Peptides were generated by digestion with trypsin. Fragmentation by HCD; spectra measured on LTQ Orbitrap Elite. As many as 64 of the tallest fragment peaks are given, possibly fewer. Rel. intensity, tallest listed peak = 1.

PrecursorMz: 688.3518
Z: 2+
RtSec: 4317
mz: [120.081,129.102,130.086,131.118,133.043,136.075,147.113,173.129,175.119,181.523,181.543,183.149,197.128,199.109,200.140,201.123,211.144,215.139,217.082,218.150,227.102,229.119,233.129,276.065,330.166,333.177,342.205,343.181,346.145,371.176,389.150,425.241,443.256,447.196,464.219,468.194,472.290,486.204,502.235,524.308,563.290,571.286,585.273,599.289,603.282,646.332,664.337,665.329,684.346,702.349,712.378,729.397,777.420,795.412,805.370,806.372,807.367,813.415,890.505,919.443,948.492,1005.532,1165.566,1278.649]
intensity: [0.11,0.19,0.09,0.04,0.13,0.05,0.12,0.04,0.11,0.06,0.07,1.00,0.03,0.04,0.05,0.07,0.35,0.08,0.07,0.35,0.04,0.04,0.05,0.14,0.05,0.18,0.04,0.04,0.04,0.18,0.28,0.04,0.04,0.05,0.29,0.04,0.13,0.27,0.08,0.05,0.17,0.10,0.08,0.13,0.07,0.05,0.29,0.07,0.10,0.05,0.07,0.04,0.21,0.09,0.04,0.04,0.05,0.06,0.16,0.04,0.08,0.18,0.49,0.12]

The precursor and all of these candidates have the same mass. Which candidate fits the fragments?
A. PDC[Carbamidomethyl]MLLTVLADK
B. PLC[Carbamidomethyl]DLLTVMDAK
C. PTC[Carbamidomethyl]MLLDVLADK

Choice B, PLC[Carbamidomethyl]DLLTVMDAK.

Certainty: very strong
Ions assigned: y1-H2O (129.102); y1-NH3 (130.086); Imm-C(cam) (133.043); y1 (147.113); a2 (183.149); internal LT-H2O (197.128); y2-H2O (200.140); y2-NH3 (201.123); b2 (211.144); internal LT (215.139); y2 (218.150); internal DL (229.119); internal C[Carbamidomethyl]D (276.065); y3 (333.177); internal DLL (342.205); a3 (343.181); internal VMD (346.145); b3 (371.176); internal LC[Carbamidomethyl]D (389.150); y4-NH3 (447.196); y4 (464.219); b4-H2O (468.194); b4 (486.204); internal LC[Carbamidomethyl]DL (502.235); y5 (563.290); b5 (599.289); y6-H2O (646.332); y6 (664.337); b6 (712.378); y7 (777.420); b7-H2O (795.412); b7 (813.415); y8 (890.505); y9 (1005.532); y10 (1165.566); y11 (1278.649)